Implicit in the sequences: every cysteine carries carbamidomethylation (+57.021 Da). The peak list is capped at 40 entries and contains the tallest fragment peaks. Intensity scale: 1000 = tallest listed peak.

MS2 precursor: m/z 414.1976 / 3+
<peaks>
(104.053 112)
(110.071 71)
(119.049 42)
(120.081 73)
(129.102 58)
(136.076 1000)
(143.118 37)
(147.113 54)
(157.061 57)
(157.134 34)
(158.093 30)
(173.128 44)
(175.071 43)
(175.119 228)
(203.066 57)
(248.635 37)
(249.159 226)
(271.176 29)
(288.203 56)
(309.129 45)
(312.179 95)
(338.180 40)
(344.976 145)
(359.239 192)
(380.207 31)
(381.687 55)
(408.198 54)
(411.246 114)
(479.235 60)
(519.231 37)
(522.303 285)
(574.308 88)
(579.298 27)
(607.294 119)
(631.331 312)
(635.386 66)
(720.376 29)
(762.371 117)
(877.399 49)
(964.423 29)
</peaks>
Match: YLSDMGYVHR (near certain, 99%)
Modified residues: none
Matched intensity: 63%
Residues whose order the peaks leave open: Y1-L2
Peaks accounted for: 175.12 is y1, 312.18 is y2, 411.25 is y3, 574.31 is y4, 631.33 is y5, 762.37 is y6, 381.69 is y6^2, 877.40 is y7, 964.42 is y8, 158.09 is y1-NH3, 249.16 is a2, 408.20 is precursor-H2O^3, 175.07 is SD-CO internal, 203.07 is SD internal, 104.05 is imm(M), 110.07 is imm(H), 136.08 is imm(Y)

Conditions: Organism of origin: Homo sapiens. The sample: material: ejaculated spermatozoa. Enzyme used for proteolysis: trypsin. Fragmented using HCD.